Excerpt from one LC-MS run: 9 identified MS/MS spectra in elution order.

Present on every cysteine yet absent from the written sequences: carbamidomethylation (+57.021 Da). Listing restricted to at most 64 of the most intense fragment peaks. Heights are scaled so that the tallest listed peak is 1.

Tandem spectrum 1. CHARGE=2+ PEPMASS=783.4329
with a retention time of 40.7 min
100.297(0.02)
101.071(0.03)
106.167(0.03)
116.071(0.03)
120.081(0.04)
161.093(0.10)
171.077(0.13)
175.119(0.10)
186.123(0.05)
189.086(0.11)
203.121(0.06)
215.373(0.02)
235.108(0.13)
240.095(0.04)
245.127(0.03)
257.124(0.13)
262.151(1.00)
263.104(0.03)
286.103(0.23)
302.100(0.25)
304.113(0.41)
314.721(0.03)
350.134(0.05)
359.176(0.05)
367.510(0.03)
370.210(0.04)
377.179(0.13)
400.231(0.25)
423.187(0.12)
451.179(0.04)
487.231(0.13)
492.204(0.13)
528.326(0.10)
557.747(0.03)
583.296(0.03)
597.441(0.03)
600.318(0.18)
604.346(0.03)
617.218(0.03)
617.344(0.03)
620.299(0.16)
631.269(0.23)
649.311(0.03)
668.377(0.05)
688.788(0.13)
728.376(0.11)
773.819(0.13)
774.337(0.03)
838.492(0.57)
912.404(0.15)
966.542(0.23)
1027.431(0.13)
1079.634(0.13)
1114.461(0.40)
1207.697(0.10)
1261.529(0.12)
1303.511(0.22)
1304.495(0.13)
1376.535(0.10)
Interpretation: MVQQLQPNVKPQR (firm, 99%)
Modifications: none; Calculated mass: 1564.8508 Da; Observed mass: 1564.851 Da; Order taken from the database: M1-V2, P7-V9, P11-Q12
Annotation: 175.119 -> y1, 400.231 -> y3, 528.326 -> y4, 838.492 -> y7, 966.542 -> y8, 1079.634 -> y9, 1207.697 -> y10, 604.346 -> y10 2+, 668.377 -> y11 2+, 359.176 -> b3, 487.231 -> b4, 600.318 -> b5, 728.376 -> b6, 583.296 -> b5-NH3, 203.121 -> a2, 370.210 -> internal QQL, 101.071 -> imm(Q)
Further peaks fit a co-eluting peptide: STDFSDEYKDDSR (2+), giving 189.086 -> b2, 262.151 -> y2, 304.113 -> b3, 377.179 -> y3, 451.179 -> b4, 492.204 -> y4, 620.299 -> y5, 912.404 -> y7, 1027.431 -> y8, 1114.461 -> y9, 1261.529 -> y10

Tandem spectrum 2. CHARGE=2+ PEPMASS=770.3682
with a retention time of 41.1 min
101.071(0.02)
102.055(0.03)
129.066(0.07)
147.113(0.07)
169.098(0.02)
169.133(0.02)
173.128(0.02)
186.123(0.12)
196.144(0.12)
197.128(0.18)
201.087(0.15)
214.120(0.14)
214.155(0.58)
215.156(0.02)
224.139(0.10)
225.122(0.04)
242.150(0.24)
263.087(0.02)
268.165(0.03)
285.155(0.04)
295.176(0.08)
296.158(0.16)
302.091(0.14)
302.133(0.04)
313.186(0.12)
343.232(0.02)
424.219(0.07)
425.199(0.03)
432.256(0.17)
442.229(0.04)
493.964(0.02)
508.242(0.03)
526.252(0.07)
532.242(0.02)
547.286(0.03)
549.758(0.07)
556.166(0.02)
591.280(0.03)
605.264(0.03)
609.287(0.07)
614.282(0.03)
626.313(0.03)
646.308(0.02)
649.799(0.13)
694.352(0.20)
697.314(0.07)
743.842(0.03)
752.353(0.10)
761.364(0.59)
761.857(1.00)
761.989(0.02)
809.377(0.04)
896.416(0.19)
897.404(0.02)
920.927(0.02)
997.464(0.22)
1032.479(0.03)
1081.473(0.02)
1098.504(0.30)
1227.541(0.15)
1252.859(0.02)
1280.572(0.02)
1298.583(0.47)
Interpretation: QIAETTSDFDREK (firm, 99%)
Modifications: none; Calculated mass: 1538.7213 Da; Observed mass: 1538.722 Da; Order taken from the database: Q1-I2, R11-E12
Annotation: 147.113 -> y1, 432.256 -> y3, 547.286 -> y4, 694.352 -> y5, 809.377 -> y6, 896.416 -> y7, 997.464 -> y8, 1098.504 -> y9, 549.758 -> y9 2+, 1227.541 -> y10, 614.282 -> y10 2+, 1298.583 -> y11, 649.799 -> y11 2+, 242.150 -> b2, 313.186 -> b3, 442.229 -> b4, 697.314 -> b12 2+, 1081.473 -> y9-NH3, 1280.572 -> y11-H2O, 224.139 -> b2-H2O, 225.122 -> b2-NH3, 295.176 -> b3-H2O, 296.158 -> b3-NH3, 424.219 -> b4-H2O, 425.199 -> b4-NH3, 526.252 -> b5-NH3, 626.313 -> b6-H2O, 101.071 -> a1, 214.155 -> a2, 761.364 -> precursor-H2O 2+, 761.857 -> precursor-NH3 2+, 201.087 -> internal AE, 302.133 -> internal AET, 102.055 -> imm(E), 215.156 -> a2 M+1

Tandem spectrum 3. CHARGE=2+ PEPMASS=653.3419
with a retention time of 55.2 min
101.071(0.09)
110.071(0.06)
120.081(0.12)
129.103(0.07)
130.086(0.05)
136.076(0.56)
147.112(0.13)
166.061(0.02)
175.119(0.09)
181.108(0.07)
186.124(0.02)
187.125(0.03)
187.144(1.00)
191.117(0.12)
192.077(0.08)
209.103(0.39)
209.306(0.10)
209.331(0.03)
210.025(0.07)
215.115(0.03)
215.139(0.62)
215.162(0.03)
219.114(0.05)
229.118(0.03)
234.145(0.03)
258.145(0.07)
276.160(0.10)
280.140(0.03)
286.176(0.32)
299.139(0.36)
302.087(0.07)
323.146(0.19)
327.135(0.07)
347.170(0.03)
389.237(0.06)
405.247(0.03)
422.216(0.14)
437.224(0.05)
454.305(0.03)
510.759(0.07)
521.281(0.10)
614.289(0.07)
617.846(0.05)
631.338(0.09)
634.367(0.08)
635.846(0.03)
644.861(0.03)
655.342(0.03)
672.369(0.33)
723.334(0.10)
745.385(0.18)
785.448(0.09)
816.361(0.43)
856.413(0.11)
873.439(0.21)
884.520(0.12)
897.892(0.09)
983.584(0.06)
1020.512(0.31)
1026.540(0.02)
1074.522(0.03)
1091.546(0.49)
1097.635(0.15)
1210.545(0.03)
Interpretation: TLAFQNNQIEK (firm, 99%)
Modifications: none; Calculated mass: 1304.6725 Da; Observed mass: 1304.669 Da; Order taken from the database: T1-L2, N7-Q8, I9-E10
Annotation: 147.112 -> y1, 389.237 -> y3, 631.338 -> y5, 745.385 -> y6, 873.439 -> y7, 437.224 -> y7 2+, 1020.512 -> y8, 510.759 -> y8 2+, 1091.546 -> y9, 215.139 -> b2, 286.176 -> b3, 129.103 -> y1-H2O, 130.086 -> y1-NH3, 258.145 -> y2-H2O, 856.413 -> y7-NH3, 1074.522 -> y9-NH3, 187.144 -> a2, 191.117 -> internal AF-CO, 219.114 -> internal AF, 347.170 -> internal AFQ, 101.071 -> imm(Q), 120.081 -> imm(F)
Further peaks fit a co-eluting peptide: AHNVVIPNLNSK (2+), giving 209.103 -> b2, 234.145 -> y2, 323.146 -> b3, 422.216 -> b4, 521.281 -> b5, 634.367 -> b6, 672.369 -> y6, 785.448 -> y7, 884.520 -> y8, 983.584 -> y9, 1097.635 -> y10

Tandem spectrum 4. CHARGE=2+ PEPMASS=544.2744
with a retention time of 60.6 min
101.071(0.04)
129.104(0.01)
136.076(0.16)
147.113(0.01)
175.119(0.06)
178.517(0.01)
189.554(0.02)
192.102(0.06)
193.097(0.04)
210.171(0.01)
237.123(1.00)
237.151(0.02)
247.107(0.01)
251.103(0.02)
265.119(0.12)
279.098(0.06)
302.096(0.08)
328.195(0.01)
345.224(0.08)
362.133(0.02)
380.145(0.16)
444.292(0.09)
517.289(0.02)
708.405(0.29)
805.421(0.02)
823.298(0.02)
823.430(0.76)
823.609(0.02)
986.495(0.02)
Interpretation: TYDYTVGIR (firm, 99%)
Modifications: none; Calculated mass: 1086.5346 Da; Observed mass: 1086.534 Da; Order taken from the database: Y4-T5, G7-I8
Annotation: 175.119 -> y1, 345.224 -> y3, 444.292 -> y4, 708.405 -> y6, 823.430 -> y7, 986.495 -> y8, 265.119 -> b2, 380.145 -> b3, 328.195 -> y3-NH3, 805.421 -> y7-H2O, 247.107 -> b2-H2O, 362.133 -> b3-H2O, 237.123 -> a2, 251.103 -> internal YD-CO, 279.098 -> internal YD, 136.076 -> imm(Y)

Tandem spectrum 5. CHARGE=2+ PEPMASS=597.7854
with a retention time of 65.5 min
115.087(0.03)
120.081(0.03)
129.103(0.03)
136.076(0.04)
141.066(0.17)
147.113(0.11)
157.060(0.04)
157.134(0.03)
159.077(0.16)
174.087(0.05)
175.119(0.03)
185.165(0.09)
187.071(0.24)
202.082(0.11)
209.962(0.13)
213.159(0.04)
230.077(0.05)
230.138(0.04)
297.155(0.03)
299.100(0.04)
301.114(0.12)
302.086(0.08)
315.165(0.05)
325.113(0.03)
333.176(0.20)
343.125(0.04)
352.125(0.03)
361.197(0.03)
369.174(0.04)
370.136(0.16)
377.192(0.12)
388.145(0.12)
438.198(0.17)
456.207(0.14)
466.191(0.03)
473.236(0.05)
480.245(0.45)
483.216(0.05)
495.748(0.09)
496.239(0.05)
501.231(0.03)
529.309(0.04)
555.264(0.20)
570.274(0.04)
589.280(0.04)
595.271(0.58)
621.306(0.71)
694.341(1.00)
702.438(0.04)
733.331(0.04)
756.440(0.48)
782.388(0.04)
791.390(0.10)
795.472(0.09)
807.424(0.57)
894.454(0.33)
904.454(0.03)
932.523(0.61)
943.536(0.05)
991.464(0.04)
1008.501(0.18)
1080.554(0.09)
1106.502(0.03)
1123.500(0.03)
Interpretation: ADNSLVDFGEK (firm, 99%)
Modifications: none; Calculated mass: 1193.5564 Da; Observed mass: 1193.556 Da; Order taken from the database: A1-D2, G9-E10
Annotation: 147.113 -> y1, 333.176 -> y3, 480.245 -> y4, 595.271 -> y5, 694.341 -> y6, 807.424 -> y7, 894.454 -> y8, 1008.501 -> y9, 187.071 -> b2, 301.114 -> b3, 388.145 -> b4, 501.231 -> b5, 129.103 -> y1-H2O, 315.165 -> y3-H2O, 991.464 -> y9-NH3, 495.748 -> y9-H2O 2+, 496.239 -> y9-NH3 2+, 1106.502 -> y10-NH3, 370.136 -> b4-H2O, 483.216 -> b5-H2O, 159.077 -> a2, 473.236 -> a5, 174.087 -> internal NS-CO, 185.165 -> internal LV-CO, 202.082 -> internal NS, 213.159 -> internal LV, 230.077 -> internal DN, 120.081 -> imm(F)

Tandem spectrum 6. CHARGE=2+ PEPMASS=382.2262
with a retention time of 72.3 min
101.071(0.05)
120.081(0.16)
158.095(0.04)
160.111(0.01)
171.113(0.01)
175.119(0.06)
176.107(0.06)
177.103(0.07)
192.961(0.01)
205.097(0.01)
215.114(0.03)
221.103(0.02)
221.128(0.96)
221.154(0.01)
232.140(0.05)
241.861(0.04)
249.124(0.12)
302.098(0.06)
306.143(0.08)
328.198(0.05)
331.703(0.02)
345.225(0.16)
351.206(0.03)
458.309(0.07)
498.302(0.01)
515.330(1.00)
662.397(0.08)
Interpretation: TFGILGR (firm, 99%)
Modifications: none; Calculated mass: 762.4388 Da; Observed mass: 762.438 Da; Order taken from the database: none
Annotation: 175.119 -> y1, 232.140 -> y2, 345.225 -> y3, 458.309 -> y4, 515.330 -> y5, 662.397 -> y6, 331.703 -> y6 2+, 249.124 -> b2, 306.143 -> b3, 158.095 -> y1-NH3, 215.114 -> y2-NH3, 328.198 -> y3-NH3, 498.302 -> y5-NH3, 221.128 -> a2, 171.113 -> internal GI, 177.103 -> internal FG-CO, 205.097 -> internal FG, 120.081 -> imm(F)

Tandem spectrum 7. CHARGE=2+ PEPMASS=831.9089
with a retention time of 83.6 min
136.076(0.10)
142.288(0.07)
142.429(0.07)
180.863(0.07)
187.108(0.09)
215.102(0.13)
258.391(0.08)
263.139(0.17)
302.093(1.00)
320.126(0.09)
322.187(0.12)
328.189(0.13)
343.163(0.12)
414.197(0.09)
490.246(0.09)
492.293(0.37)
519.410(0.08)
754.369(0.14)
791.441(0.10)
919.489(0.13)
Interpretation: DVAGATDNGAEAVGLFR (good, 90%)
Modifications: none; Calculated mass: 1661.8009 Da; Observed mass: 1661.803 Da; Order taken from the database: D1-V2, A3-G4, T6-N8, G9-A10, E11-V13, G14-L15, F16-R17
Annotation: 322.187 -> y2, 492.293 -> y4, 791.441 -> y7, 919.489 -> y9, 215.102 -> b2, 343.163 -> b4, 414.197 -> b5, 187.108 -> a2

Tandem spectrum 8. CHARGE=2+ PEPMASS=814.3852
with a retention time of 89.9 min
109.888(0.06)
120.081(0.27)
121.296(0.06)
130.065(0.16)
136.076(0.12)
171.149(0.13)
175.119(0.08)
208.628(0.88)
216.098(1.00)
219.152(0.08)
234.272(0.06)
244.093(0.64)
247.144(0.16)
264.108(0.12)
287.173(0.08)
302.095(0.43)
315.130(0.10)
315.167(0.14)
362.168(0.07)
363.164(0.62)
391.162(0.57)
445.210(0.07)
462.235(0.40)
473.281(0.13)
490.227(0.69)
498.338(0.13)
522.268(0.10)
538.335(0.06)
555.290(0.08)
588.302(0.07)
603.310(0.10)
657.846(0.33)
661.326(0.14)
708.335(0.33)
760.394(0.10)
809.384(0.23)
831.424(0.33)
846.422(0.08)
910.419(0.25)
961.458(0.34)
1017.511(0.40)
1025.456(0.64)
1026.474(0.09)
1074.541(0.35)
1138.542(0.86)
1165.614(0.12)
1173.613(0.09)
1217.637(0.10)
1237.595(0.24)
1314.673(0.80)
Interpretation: GADFVIDTTGESLM[Oxidation]R (firm, 99%)
Modifications: oxidation on M14; Calculated mass: 1626.7559 Da; Observed mass: 1626.756 Da; Order taken from the database: G1-D3, G10-E11, S12-M14
Annotation: 175.119 -> y1, 522.268 -> y4, 708.335 -> y6, 809.384 -> y7, 910.419 -> y8, 1025.456 -> y9, 1138.542 -> y10, 1237.595 -> y11, 244.093 -> b3, 391.162 -> b4, 490.227 -> b5, 603.310 -> b6, 961.458 -> y9-CH4SO, 1074.541 -> y10-CH4SO, 1173.613 -> y11-CH4SO, 216.098 -> a3, 363.164 -> a4, 462.235 -> a5, 247.144 -> internal FV, 362.168 -> internal DFV, 120.081 -> imm(F)

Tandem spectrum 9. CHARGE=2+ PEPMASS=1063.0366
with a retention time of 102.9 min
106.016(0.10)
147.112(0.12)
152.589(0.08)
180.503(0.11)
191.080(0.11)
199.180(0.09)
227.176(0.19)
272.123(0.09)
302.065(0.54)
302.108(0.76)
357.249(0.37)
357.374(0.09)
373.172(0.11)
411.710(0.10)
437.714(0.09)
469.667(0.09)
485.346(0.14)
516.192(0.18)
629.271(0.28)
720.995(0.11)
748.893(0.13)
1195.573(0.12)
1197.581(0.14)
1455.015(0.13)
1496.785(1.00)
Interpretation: DEGVDLPEVENWAWKPIK (good, 90%)
Modifications: none; Calculated mass: 2124.0528 Da; Observed mass: 2124.059 Da; Order taken from the database: D1-D5, P7-W14, P16-I17
Annotation: 147.112 -> y1, 357.249 -> y3, 485.346 -> y4, 1496.785 -> y12, 748.893 -> y12 2+, 516.192 -> b5, 629.271 -> b6, 272.123 -> internal GVD

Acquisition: Sample details: organism: Liquorilactobacillus hordei; strain: TMW 1.1822; material: whole culture cells; treatment: none (single culture); time: 10 hour; medium: water kefir medium. Enzyme: trypsin. MS instrument: Q Exactive HF | fragmentation: HCD.